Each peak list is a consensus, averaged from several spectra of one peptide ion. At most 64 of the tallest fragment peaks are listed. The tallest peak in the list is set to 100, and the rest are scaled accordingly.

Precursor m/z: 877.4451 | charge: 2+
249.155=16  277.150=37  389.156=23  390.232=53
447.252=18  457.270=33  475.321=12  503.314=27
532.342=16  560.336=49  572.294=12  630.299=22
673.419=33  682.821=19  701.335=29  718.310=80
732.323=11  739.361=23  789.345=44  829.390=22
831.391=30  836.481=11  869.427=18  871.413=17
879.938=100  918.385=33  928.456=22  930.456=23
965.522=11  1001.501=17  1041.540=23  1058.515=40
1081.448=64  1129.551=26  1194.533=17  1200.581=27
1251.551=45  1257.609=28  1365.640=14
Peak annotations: 457.27 (y4); 572.29 (y5); 732.32 (y6); 789.35 (y7); 918.39 (y8); 1081.45 (y9); 1194.53 (y10); 1251.55 (y11); 682.82 (y12^2+); 739.36 (y13^2+); 277.15 (b2); 390.23 (b3); 503.31 (b4); 560.34 (b5); 673.42 (b6); 836.48 (b7); 965.52 (b8); 249.16 (a2); 475.32 (a4); 532.34 (a5); 447.25 (int(LGIY))
Interpretation: YIILGIYEGC[Carbamidomethyl]DPVNK
Confidence: 0.99
PTMs: carbamidomethylation on C10
Matched intensity: 51%

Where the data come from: Sample source (organism): Zea mays. The method of fragmentation was CID.